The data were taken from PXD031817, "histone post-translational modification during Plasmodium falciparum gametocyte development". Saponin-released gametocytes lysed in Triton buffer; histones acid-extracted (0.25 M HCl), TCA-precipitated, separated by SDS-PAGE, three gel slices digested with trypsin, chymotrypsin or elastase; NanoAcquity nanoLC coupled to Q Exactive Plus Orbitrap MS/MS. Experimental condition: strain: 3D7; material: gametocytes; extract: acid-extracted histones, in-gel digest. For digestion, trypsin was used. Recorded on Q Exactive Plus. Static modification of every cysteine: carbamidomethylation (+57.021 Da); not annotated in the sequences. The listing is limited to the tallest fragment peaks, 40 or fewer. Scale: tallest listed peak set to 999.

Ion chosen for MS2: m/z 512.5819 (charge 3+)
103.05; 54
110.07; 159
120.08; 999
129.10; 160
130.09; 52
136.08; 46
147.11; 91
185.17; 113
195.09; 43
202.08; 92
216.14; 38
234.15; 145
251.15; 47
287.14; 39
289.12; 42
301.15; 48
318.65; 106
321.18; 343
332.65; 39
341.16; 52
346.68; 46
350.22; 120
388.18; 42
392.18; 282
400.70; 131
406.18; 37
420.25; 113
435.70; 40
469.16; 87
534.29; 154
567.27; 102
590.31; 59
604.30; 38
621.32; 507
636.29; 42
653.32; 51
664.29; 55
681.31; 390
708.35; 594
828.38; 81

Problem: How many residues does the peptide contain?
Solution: Residues: 14.

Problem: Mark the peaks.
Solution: 147.11 is y1; 234.15 is y2; 321.18 is y3; 420.25 is y4; 534.29 is y5; 621.32 is y6; 708.35 is y7; 350.22 is b3; 567.27 is b5; 681.31 is b6; 341.16 is b6++; 828.38 is b7; 129.10 is y1-H2O; 130.09 is y1-NH3; 216.14 is y2-H2O; 604.30 is y6-NH3; 664.29 is b6-NH3; 332.65 is b6-NH3++; 406.18 is b7-NH3++; 185.17 is a2; 653.32 is a6; 195.09 is internal HG; 202.08 is internal SN; 251.15 is internal IH; 289.12 is internal SSN; 301.15 is internal SNV; 388.18 is internal SSNV; 469.16 is internal HGCN; 110.07 is imm H; 120.08 is imm F

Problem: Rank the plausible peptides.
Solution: VIHGCNFSSNVSSK [secure, 99%]

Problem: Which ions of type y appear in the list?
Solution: y1, y2, y3, y4, y5, y6 and y7.

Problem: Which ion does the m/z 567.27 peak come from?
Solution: The signal at m/z 567.27 is annotated b5: the first 5 residues (VIHGC), charge 1+.

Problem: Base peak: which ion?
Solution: You are looking at imm F at m/z 120.08, which corresponds to the immonium ion of phenylalanine.